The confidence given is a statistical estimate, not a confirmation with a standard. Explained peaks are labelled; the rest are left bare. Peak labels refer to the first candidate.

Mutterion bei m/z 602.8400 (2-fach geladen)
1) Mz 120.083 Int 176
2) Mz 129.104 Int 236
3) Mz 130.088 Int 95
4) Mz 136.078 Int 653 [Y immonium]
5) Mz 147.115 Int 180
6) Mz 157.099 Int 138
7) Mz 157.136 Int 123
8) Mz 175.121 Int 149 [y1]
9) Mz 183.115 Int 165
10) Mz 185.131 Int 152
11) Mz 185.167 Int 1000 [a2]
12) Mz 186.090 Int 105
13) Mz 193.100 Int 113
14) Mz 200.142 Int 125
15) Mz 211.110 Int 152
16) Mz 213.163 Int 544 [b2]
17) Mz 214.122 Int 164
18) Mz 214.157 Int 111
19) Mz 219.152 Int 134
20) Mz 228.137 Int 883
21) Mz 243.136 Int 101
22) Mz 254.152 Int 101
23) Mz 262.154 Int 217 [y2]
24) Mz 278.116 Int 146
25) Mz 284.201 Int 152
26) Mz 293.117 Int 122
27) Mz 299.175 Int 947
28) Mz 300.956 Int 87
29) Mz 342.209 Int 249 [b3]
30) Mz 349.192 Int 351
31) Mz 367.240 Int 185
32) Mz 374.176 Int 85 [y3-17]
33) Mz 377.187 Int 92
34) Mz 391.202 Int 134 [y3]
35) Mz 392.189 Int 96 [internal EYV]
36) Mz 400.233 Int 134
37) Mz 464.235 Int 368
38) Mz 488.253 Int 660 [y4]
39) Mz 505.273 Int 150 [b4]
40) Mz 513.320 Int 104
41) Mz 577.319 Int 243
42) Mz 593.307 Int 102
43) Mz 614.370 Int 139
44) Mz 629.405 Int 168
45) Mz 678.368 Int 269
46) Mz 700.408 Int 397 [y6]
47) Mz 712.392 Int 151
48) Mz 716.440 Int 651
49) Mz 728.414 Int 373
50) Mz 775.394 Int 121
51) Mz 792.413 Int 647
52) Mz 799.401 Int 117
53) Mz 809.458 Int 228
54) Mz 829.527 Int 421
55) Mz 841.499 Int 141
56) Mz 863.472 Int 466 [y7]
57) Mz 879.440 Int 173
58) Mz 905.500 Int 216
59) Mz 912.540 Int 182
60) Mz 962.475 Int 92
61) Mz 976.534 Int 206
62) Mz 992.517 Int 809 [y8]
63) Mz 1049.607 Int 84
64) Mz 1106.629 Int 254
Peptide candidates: {"VIEYVIPESR": 0.99}
Monoisotopic mass: 1203.6499 Da | Bonds covered: 7 of 9 | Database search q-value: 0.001 | Observed mass: 1203.665 Da | Order not fixed by the main ion series: V1-I2, V5-I6
Likely interfering peptide: LNALNTIAM(+15.99)AR (2+), giving b2 228.137, b3 299.175, y4 464.235, y5 577.319, y6 678.368, y7 792.413, y8 905.500, y9 976.534

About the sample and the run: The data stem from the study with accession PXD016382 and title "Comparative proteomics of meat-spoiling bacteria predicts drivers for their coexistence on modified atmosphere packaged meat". The sample: material: bacterial cells; medium: meat simulation medium; time: exponential growth phase. The digesting enzyme was trypsin. Acquisition: HCD on Q Exactive HF-X.